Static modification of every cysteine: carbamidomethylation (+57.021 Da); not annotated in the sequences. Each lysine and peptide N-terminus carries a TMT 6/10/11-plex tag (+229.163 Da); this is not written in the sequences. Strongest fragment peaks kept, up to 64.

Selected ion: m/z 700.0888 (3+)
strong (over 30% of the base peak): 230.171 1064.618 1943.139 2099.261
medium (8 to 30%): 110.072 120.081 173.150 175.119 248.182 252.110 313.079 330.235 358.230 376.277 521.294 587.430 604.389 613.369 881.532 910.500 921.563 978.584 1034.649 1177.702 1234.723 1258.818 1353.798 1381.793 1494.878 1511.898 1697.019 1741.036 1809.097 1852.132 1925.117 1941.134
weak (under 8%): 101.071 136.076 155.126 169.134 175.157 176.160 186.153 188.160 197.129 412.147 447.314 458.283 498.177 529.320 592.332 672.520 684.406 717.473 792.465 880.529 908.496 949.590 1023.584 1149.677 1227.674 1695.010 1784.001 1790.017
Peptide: QYAKDIGFIKLD, probability 99%
Monoisotopic mass: 2097.2443 Da
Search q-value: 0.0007
Taxon: Homo sapiens
Order not fixed by the main ion series: L11-D12
Labelled peaks: imm(Q) at 101.071, imm(F) at 120.081, imm(Y) at 136.076, cleaved tag at 230.171, a1+ at 330.235, b1+ at 358.230, b2+ at 521.294, b3+ at 592.332, y3+ at 604.389, y4+ at 717.473, y6+ at 921.563, b4+ at 949.590, y7+ at 1034.649, b5+ at 1064.618, y8+ at 1149.677, b6+ at 1177.702, b7+ at 1234.723, a8+ at 1353.798, b8+ at 1381.793, b9+ at 1494.878, y11+ at 1741.036, b10+ at 1852.132

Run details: The sample derives from Homo sapiens. Experimental condition: strain: iPSC line with NKX2-1 GFP and SFTPC tdTomato reporters; material: iPSC-derived alveolar epithelial type 2 cells; genotype: doxycycline-inducible KRAS G12D in AAVS1; extract: whole proteome; tmt mix: doxycycline vs vehicle. Proteolysis: trypsin. Mass spectrometer used: Q Exactive HF-X. Multiply charged fragments may be listed at their singly charged m/z, since the data were charge-deconvoluted.